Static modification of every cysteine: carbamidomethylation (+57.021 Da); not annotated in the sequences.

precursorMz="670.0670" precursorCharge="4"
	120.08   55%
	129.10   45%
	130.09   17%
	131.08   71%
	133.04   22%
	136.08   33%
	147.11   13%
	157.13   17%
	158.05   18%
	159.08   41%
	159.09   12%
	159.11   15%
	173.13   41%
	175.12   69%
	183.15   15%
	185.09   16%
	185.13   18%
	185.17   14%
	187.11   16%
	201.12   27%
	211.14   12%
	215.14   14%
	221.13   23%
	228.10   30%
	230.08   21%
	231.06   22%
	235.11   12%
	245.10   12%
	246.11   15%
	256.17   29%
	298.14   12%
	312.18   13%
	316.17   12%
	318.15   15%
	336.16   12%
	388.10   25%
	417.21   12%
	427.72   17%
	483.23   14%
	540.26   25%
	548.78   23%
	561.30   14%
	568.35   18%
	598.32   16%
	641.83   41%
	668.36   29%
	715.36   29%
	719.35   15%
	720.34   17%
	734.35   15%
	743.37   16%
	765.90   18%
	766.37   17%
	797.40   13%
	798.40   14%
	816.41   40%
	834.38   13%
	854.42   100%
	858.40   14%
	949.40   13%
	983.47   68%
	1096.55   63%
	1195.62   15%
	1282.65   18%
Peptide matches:
* SASLDNGGCALTTFSVLEGEKNNHR: 90%
Modifications: only the fixed ones; Calculated monoisotopic mass: 2676.2562 Da; Precursor mass error: -6.5 ppm; Intensity explained: 67%; Protein: Sterol O-acyltransferase 1 (SOAT1, P35610); Organism: Homo sapiens; Precursor neutral mass: 2676.239 Da
Explained peaks:
175.12  y1+
312.18  y2+
540.26  y4+
668.36  y5+
797.40  y6+
854.42  y7+
427.72  y7++
983.47  y8+
1096.55  y9+
548.78  y9++
1195.62  y10+
598.32  y10++
1282.65  y11+
641.83  y11++
715.36  y12++
765.90  y13++
816.41  y14++
159.08  b2+
246.11  b3+
483.23  y8-H2O++
228.10  b3-H2O+
131.08  a2+
157.13  int(AL-CO)
159.11  int(SV-CO)
173.13  int(SL-CO)
185.13  int(AL)
187.11  int(SV)
201.12  int(SL)
215.14  int(LT)
230.08  int(DN)
235.11  int(FS)
318.15  int(TFS-H2O)
336.16  int(TFS)
120.08  immonium F
133.04  immonium C(cam)

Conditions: Sample organism: Homo sapiens. Sample details: material: primary fibroblasts; treatment: untreated control; extract: nuclear protein fraction; method: LC-MS/MS Q Exactive, data-dependent, label-free. Enzyme used for proteolysis: trypsin. Precursors were fragmented using HCD.